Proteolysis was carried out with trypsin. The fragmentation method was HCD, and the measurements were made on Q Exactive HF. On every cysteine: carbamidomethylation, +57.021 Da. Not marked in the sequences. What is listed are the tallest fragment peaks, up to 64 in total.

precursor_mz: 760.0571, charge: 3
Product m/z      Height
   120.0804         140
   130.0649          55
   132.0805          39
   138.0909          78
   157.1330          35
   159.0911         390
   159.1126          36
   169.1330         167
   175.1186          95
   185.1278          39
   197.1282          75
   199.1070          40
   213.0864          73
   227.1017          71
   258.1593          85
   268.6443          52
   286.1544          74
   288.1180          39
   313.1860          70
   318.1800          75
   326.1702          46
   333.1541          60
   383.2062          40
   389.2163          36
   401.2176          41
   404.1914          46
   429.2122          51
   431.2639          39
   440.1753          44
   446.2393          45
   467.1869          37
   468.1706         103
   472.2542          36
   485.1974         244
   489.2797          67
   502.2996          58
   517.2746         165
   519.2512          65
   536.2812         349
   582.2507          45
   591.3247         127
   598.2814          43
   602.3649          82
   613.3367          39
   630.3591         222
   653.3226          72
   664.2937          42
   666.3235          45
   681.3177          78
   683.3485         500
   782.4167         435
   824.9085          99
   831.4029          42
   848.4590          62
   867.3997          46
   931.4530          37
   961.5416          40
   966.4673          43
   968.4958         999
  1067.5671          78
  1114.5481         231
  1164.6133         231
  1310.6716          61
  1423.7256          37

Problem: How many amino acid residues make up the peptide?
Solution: Peptide length = 20 residues.

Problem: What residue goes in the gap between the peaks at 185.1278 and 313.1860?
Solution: It works out to 128.0582, which fits glutamine (Q) (residue mass 128.0586).

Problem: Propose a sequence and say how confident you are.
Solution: {"LAQGFIPESGNPVWVFPTYR": "99%"}

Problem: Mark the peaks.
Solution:
- 120.0804: immonium F
- 157.1330: a2
- 159.0911: immonium W
- 169.1330: int PV-CO
- 175.1186: y1
- 185.1278: b2
- 197.1282: int PV
- 199.1070: int PT
- 227.1017: int PE
- 258.1593: int VW-CO
- 268.6443: y4^2
- 286.1544: int VW
- 313.1860: b3
- 318.1800: int GFI
- 333.1541: int QGF
- 383.2062: int PVW
- 404.1914: int AQGF
- 446.2393: int QGFI
- 485.1974: int PESGN
- 489.2797: a5
- 517.2746: b5
- 519.2512: y4-NH3
- 536.2812: y4
- 582.2507: int PESGNP
- 602.3649: a6
- 613.3367: b6-NH3
- 630.3591: b6
- 666.3235: y5-NH3
- 683.3485: y5
- 782.4167: y6
- 824.9085: y14^2
- 968.4958: y7
- 1067.5671: y8
- 1114.5481: b11
- 1164.6133: y9
- 1310.6716: b13

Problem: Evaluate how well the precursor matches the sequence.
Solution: The computed m/z is 760.0600; the error is therefore -3.8 ppm.

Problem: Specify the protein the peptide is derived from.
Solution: Glycosyl transferase family 2 (NVIE_000880, A0A060HBW5), residues 584 to 603.

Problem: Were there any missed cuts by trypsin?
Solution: Missed cleavages: none.

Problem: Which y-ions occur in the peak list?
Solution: y1, y4, y5, y6, y7, y8, y9 and y14.